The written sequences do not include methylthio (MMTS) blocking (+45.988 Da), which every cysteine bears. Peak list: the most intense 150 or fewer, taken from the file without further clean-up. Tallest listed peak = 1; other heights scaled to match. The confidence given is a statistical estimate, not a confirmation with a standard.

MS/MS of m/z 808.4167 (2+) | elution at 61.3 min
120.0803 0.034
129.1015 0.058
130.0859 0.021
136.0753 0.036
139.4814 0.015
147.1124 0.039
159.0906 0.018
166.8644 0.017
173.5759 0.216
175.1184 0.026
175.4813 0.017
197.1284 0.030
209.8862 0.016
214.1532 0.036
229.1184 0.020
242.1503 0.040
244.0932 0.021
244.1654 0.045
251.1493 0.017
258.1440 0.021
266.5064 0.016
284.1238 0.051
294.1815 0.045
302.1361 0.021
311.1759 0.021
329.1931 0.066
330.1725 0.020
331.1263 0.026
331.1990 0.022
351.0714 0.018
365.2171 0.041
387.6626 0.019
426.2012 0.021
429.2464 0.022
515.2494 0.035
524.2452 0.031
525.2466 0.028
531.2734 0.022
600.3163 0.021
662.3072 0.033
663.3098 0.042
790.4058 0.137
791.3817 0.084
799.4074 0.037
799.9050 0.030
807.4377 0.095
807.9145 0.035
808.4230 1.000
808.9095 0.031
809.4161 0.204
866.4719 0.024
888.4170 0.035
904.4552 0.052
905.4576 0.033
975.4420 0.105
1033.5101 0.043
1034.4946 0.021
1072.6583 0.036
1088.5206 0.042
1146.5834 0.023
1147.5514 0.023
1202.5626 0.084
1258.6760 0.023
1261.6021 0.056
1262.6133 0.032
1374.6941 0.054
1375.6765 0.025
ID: QLLDLELQSQGESR
Est. probability: 99%
Other contenders: none found
Modifications: none; Elemental formula: C67H114N20O26; Calculated monoisotopic mass: 1614.8213 Da; Precursor error: -1.5 ppm; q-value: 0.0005; Observed mass: 1614.819 Da; Residues the ladder does not order: Q1-L2, S9-S13
Ion assignments: y1+ at 175.1184 | a2+ at 214.1532 | b2+ at 242.1503 | y6+ at 663.3098 | y7+ at 791.3817 | p-H2O++ at 799.4074 | p-H2O++ M+1 at 799.9050 | p++ at 808.4230 | y8+ at 904.4552 | y8+ M+1 at 905.4576 | y9+ at 1033.5101 | y10+ at 1146.5834 | y11+ at 1261.6021 | y11+ M+1 at 1262.6133 | y12+ at 1374.6941

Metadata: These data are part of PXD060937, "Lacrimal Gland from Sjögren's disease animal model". Organism: Mus musculus. Experimental condition: material: lacrimal gland; strain: NOR/LtJ (NOD-derived); health: Sjögren's disease model (dry eye); time: 38 weeks of age; extract: urea lysate, S-Trap tryptic digest. Digested with trypsin. MS instrument: Orbitrap Fusion ETD | fragmentation: HCD.